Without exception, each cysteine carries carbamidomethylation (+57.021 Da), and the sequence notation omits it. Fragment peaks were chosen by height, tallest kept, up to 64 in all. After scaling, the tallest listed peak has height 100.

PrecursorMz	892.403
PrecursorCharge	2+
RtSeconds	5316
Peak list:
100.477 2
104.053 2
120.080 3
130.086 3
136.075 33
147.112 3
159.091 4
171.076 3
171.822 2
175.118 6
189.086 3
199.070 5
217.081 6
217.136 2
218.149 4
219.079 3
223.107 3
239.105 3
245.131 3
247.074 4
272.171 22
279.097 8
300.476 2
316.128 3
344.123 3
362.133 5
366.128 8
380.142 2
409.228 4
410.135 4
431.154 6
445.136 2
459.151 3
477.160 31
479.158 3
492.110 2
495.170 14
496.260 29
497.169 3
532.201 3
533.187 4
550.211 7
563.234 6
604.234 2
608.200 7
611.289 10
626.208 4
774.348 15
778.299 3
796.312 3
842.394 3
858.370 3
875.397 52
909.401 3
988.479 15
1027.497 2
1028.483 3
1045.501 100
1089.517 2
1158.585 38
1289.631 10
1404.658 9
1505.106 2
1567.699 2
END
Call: ESYDMLGITYDSHPR (0.99)
Chemical formula: C77H114N20O27S; Monoisotopic mass: 1782.7883 Da; Cleavages seen: 13 of 14; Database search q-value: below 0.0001
Labelled peaks:
104.053  immonium M
136.075  immonium Y
175.118  y1
189.086  a2
199.070  b2-H2O
217.081  b2
217.136  ML-CO internal
219.079  DM-CO internal
245.131  ML internal
247.074  DM internal
272.171  y2
279.097  YD internal
362.133  b3-H2O
366.128  SYD internal
380.142  b3
409.228  y3
410.135  YDM internal
477.160  b4-H2O
495.170  b4
496.260  y4
497.169  SYDM internal
608.200  b5-H2O
611.289  y5
626.208  b5
774.348  y6
778.299  b7-H2O
796.312  b7
858.370  y7-NH3
875.397  y7
909.401  b8
988.479  y8
1027.497  y9-H2O
1028.483  y9-NH3
1045.501  y9
1158.585  y10
1289.631  y11
1404.658  y12
1567.699  y13

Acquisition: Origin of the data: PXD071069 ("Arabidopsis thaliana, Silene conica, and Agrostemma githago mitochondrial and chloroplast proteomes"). Recorded for this sample: organism: Arabidopsis thaliana; strain: Col-0; material: purified chloroplasts from rosette leaves; time: about 9 weeks after sowing; medium: potting mix, short day (10 h light); extract: PreOmics iST lysis, S-trap tryptic digest. Protease for the digest: trypsin. The mass spectrometer used was Q Exactive HF, with HCD as the fragmentation method.